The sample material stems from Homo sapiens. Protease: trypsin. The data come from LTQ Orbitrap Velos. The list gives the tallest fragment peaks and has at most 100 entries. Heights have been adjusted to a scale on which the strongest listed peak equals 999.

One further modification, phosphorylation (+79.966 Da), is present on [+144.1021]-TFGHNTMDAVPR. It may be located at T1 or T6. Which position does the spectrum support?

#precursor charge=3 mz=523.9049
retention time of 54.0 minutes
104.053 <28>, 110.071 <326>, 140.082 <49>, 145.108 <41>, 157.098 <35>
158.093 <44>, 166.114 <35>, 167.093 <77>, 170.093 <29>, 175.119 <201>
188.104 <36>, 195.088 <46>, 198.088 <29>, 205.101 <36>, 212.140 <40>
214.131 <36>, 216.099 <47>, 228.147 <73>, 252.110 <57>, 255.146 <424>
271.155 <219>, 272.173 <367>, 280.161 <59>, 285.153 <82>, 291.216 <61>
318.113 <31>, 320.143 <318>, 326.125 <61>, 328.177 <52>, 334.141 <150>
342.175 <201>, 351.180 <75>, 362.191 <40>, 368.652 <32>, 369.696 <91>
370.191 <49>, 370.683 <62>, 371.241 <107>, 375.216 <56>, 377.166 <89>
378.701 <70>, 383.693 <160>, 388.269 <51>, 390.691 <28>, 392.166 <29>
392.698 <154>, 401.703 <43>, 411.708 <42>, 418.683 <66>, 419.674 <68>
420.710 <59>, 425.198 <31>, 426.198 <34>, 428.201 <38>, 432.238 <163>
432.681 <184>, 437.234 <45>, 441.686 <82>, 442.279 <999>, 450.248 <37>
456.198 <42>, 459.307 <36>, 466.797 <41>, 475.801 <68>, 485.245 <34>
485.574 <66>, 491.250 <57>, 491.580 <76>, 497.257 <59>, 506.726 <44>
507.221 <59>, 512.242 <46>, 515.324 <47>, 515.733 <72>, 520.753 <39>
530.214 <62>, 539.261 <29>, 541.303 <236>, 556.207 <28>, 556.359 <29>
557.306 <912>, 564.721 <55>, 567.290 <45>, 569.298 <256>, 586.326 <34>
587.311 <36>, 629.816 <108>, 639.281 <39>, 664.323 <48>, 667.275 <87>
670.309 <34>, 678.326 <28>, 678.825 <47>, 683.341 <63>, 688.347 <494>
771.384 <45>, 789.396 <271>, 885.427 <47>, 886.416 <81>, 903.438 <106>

T1 accounts for b4 2+ at 334.141, y7 at 789.396 and y8 at 903.438, which T6 cannot do. [+144.1021]-T[+79.9663]FGHNTMDAVPR, modified at T1.

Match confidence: 0.99
Annotation: y1 (175.119) | y2 (272.173) | y3 (371.241) | y4 (442.279) | y5 (557.306) | y6 (688.347) | y7 (789.396) | y8 (903.438) | y9 2+ (520.753) | b1 (326.125) | b3 (530.214) | b4 (667.275) | b4 2+ (334.141) | b6 2+ (441.686) | b8 2+ (564.721) | y1-NH3 (158.093) | y2-NH3 (255.146) | y7-H2O (771.384) | y8-H2O (885.427) | y8-NH3 (886.416) | y9-NH3 2+ (512.242) | b2-H3PO4 (375.216) | b3-H3PO4 (432.238) | b4-H3PO4 (569.298) | b4-H3PO4 2+ (285.153) | b5-H3PO4 (683.341) | b5-H3PO4 2+ (342.175) | b6-H3PO4 2+ (392.698) | b6-H2O 2+ (432.681) | b8-H3PO4 2+ (515.733) | b8-NH3 2+ (556.207) | a4 (639.281) | prec-H3PO4 3+ (491.250) | GH-CO internal (167.093) | NT-CO internal (188.104) | GH internal (195.088) | NT-H2O internal (198.088) | FG internal (205.101) | NT internal (216.099) | HN internal (252.110) | MDA internal (318.113) | FGHN internal (456.198) | imm M (104.053) | imm H (110.071) | whole tag (145.108) | prec-H3PO4 3+ isotope (491.580)